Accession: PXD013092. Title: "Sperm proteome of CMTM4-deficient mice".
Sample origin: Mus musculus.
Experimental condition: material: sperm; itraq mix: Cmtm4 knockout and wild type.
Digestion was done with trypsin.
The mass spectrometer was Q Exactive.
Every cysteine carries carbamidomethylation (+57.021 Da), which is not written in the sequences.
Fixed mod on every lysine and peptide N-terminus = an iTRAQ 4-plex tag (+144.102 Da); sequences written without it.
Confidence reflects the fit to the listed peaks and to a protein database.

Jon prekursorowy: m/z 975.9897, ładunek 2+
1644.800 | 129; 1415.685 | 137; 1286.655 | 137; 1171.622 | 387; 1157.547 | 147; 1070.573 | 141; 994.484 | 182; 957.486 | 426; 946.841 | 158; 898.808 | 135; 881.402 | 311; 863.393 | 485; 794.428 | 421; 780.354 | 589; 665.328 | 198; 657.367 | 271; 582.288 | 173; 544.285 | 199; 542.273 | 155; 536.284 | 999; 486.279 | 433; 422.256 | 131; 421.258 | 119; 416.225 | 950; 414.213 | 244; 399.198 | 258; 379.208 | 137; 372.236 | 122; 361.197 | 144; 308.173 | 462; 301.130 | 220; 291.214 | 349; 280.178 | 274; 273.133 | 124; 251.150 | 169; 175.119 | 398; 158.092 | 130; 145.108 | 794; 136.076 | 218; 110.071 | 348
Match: YLDEDTIYHLQPSGR (very high)
Modifications: only the fixed ones | Calculated mass: 1949.9605 Da | Error: +2.2 ppm | Share of listed intensity explained: 85% | Precursor neutral mass: 1949.965 Da | Order taken from the database: P12-G14
Fragment ions: 110.071 -> H immonium, 136.076 -> Y immonium, 145.108 -> cleaved tag, 158.092 -> y1-NH3, 175.119 -> y1, 251.150 -> internal-HL, 273.133 -> internal-YH-CO, 280.178 -> a1, 301.130 -> internal-YH, 308.173 -> b1, 379.208 -> internal-HLQ, 399.198 -> y4-NH3, 414.213 -> internal-IYH, 416.225 -> y4, 421.258 -> b2, 536.284 -> b3, 542.273 -> internal-YHLQ, 544.285 -> y5, 657.367 -> y6, 665.328 -> b4, 780.354 -> b5, 794.428 -> y7, 863.393 -> b6-H2O, 881.402 -> b6, 957.486 -> y8, 994.484 -> b7, 1070.573 -> y9, 1157.547 -> b8, 1171.622 -> y10, 1286.655 -> y11, 1415.685 -> y12